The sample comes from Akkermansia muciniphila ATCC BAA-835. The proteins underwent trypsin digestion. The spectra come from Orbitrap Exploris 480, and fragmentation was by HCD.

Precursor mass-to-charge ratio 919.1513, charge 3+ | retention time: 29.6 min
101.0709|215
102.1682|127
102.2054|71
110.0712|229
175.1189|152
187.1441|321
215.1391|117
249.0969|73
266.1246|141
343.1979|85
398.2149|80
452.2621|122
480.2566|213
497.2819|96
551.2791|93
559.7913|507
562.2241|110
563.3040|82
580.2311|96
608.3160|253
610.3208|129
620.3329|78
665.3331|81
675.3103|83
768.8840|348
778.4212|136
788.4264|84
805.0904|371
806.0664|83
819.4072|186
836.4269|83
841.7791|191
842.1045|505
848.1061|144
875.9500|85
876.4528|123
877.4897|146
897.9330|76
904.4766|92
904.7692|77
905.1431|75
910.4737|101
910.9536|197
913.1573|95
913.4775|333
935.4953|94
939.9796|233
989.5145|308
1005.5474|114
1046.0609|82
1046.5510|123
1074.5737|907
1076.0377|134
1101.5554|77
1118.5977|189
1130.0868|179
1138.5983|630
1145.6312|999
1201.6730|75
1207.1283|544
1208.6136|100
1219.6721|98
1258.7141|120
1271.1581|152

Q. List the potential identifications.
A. TLQHQGLVQITPGYTPPEFYPGRR (confidence 0.99)

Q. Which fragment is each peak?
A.
- immonium Q, 101.0709
- immonium H, 110.0712
- y1, 175.1189
- a2, 187.1441
- b2, 215.1391
- internal QH, 266.1246
- b3, 343.1979
- y6++, 398.2149
- a4, 452.2621
- b4, 480.2566
- y9-NH3++, 551.2791
- y9++, 559.7913
- b5, 608.3160
- y10++, 610.3208
- b6, 665.3331
- y13++, 768.8840
- b7, 778.4212
- y21+++, 805.0904
- y14++, 819.4072
- y15++, 875.9500
- y15++ isotope, 876.4528
- b8, 877.4897
- parent-NH3+++, 913.4775
- y16++, 939.9796
- y17++, 989.5145
- b9, 1005.5474
- y18++, 1046.0609
- y19++, 1074.5737
- y9-NH3, 1101.5554
- y20-NH3++, 1130.0868
- y20++, 1138.5983
- b11-H2O, 1201.6730
- y21++, 1207.1283
- b11, 1219.6721
- y22++, 1271.1581